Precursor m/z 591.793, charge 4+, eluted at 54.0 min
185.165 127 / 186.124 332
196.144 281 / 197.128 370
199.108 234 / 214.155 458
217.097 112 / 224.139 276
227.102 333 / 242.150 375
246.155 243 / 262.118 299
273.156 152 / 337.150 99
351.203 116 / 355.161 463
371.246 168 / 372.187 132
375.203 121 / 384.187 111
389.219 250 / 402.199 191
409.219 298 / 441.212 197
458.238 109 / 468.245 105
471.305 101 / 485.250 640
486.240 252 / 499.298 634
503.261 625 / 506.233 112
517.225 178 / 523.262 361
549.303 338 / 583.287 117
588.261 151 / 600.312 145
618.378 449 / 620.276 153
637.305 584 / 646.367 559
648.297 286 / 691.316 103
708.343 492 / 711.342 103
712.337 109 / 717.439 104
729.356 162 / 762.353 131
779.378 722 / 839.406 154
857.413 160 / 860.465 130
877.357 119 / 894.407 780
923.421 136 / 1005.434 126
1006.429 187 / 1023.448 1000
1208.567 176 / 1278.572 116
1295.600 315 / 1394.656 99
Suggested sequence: QLFNPEQLVSGKEDAANNYAR [99%]
Formula: C102H158N30O35 | Theoretical neutral mass: 2363.1506 Da | Bonds covered: 17 of 20 | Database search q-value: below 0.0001
Fragment ions: 186.12 = internal GK; 199.11 = internal PE-CO; 214.16 = a2; 224.14 = b2-H2O; 227.10 = internal PE; 242.15 = b2; 246.16 = y2; 262.12 = internal FN; 273.16 = internal SGK; 337.15 = internal PEQ-H2O; 355.16 = internal PEQ; 372.19 = b3-NH3; 375.20 = internal LFN; 389.22 = b3; 402.20 = internal SGKE; 409.22 = y3; 468.25 = internal PEQL; 485.25 = b4-H2O; 486.24 = b4-NH3; 503.26 = b4; 506.23 = y4-NH3; 523.26 = y4; 583.29 = b5-NH3; 600.31 = b5; 620.28 = y5-NH3; 637.31 = y5; 648.30 = y12^2; 691.32 = y6-NH3; 708.34 = y6; 711.34 = b6-H2O; 712.34 = b6-NH3; 729.36 = b6; 762.35 = y7-NH3; 779.38 = y7; 839.41 = b7-H2O; 857.41 = b7; 894.41 = y8; 1005.43 = y9-H2O; 1006.43 = y9-NH3; 1023.45 = y9; 1208.57 = y11; 1278.57 = y12-NH3; 1295.60 = y12; 1394.66 = y13

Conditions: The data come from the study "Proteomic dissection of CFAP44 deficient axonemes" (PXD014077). The biological source of the sample is Leishmania mexicana MHOM/GT/2001/U1103. Promastigotes extracted with 1% octylglucoside, then 1M NaCl; flagellar skeletons purified by sucrose gradient centrifugation; FASP tryptic digestion; LC-MS/MS on Q Exactive; label-free quantitation (SINQ). Conditions of this sample: strain: MHOM/GT/2001/U1103 Cas9 T7; material: flagellar skeletons (axonemes) of promastigotes; genotype: parental (Cas9 T7); extract: detergent- and salt-insoluble flagellar skeleton fraction. The peptides come from proteins digested with trypsin. Recorded with HCD fragmentation (instrument: Q Exactive).